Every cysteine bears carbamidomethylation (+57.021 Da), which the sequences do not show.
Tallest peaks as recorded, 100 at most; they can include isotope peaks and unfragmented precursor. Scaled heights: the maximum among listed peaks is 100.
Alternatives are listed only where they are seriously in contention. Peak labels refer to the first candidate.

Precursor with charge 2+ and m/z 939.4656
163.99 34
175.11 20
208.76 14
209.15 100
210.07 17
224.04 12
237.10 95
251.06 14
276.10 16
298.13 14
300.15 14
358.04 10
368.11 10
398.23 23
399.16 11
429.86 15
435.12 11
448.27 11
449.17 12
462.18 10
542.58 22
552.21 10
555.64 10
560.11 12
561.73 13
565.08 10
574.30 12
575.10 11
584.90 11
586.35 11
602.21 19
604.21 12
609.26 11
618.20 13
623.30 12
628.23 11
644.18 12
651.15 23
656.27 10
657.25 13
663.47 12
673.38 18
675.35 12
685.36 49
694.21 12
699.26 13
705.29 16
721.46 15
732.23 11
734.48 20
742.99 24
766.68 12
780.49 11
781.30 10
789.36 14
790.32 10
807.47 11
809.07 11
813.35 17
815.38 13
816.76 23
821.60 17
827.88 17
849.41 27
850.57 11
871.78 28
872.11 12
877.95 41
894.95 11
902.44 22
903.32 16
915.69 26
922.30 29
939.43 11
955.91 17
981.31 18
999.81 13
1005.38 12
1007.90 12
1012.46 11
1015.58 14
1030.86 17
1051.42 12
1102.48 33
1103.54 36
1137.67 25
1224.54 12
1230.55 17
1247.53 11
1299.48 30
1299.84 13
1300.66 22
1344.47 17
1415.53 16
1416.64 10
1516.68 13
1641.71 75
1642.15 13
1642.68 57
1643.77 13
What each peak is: a2 (209.15), b2 (237.10), y14 (1641.71), y9 (1102.48), y7 (902.44), y1 (175.11), y14++ (821.60), y10 (1230.55), y7 isotope (903.32), y12 (1415.53), y6 (789.36), y8 (1015.58), y5-H2O (657.25), y5 (675.35), y4 (604.21), a4 (435.12), y12 isotope (1416.64)
Leading candidate: HVPEANQSIINAQWDR - 99%
Intensity explained: 27%
Backbone bonds with an ion: 10 of 15
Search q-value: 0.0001
Protein match: D-3-phosphoglycerate dehydrogenase (Tery_4196, Q10X24)
Location: 114-129
Stretches of unproven order: H1-V2, P3-E4, A5-N6, Q13-D15

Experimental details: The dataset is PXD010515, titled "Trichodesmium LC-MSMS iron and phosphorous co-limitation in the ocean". The biological material was derived from Trichodesmium erythraeum IMS101. Sample conditions: strain: IMS101. Digested with trypsin. Run on Orbitrap Fusion. MS2 resolution: low (0.5 m/z tolerance).